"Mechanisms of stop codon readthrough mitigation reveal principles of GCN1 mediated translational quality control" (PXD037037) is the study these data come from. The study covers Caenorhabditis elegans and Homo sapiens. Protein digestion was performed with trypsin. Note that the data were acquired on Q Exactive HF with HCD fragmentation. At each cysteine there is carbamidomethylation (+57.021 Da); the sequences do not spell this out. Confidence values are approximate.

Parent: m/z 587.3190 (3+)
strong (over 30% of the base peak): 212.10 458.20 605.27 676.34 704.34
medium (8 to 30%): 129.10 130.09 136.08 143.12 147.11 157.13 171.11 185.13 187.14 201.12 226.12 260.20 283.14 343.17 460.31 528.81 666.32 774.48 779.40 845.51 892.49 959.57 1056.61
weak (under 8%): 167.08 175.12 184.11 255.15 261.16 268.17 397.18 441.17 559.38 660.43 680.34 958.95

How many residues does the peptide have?
It contains 16 residues.

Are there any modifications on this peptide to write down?
No, none.

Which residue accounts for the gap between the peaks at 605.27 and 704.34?
Subtraction gives 99.07, which matches the residue mass of valine (V) (99.07).

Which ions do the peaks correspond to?
605.27 (b5) | 458.20 (b4) | 704.34 (b6) | 676.34 (a6) | 212.10 (int. PN) | 129.10 (y1-H2O) | 147.11 (y1) | 283.14 (int. PNA) | 130.09 (y1-NH3) | 260.20 (y2) | 1056.61 (y10) | 201.12 (int. TV) | 528.81 (y10 2+) | 460.31 (y4) | 845.51 (y8) | 343.17 (b3) | 774.48 (y7) | 184.11 (int. PN-CO) | 441.17 (b4-NH3) | 397.18 (int. PNAN) | 660.43 (y6) | 559.38 (y5)

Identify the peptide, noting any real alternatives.
1. RADDFVPNANTVTVLK (99%)